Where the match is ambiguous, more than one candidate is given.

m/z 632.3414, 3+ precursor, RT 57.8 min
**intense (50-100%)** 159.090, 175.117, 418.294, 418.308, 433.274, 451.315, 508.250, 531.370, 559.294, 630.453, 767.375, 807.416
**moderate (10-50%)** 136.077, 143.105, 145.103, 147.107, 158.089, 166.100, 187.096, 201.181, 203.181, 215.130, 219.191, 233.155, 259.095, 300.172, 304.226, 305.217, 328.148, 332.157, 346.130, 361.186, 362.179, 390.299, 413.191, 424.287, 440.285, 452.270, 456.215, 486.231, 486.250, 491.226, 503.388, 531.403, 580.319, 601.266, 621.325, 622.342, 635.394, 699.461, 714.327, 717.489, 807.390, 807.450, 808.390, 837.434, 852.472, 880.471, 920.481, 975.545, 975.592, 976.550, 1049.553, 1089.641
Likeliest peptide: [iTRAQ8plex]-LLVSEELWLFGER (confidence 99%)
Modified residues: an iTRAQ 8-plex tag on the N-terminus; Elemental formula: C82[13C]7H139N20[15N]O24; Calculated monoisotopic mass: 1894.0507 Da; Precursor mass error: -25.5 ppm; Cleavages seen: 11 of 12; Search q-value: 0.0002; Residues the ladder does not order: G11-E12
Explained peaks:
m/z 508.250: y4
m/z 531.370: b2
m/z 159.090: imm W
m/z 418.294: b1
m/z 807.416: y6
m/z 630.453: b3
m/z 175.117: y1
m/z 1049.553: y8
m/z 361.186: y3
m/z 920.481: y7
m/z 390.299: a1
m/z 699.461: b4-H2O
m/z 621.325: y5
m/z 158.089: y1-NH3
m/z 491.226: y4-NH3
m/z 975.545: b6
m/z 503.388: a2
m/z 717.489: b4

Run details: The sample derives from Arachis hypogaea. Sample details: run type: fraction series; material: shell; extract: high-pH reversed-phase peptide fraction; itraq channels: mixed treatment conditions. Proteins were digested with trypsin. These spectra were measured on TripleTOF 5600.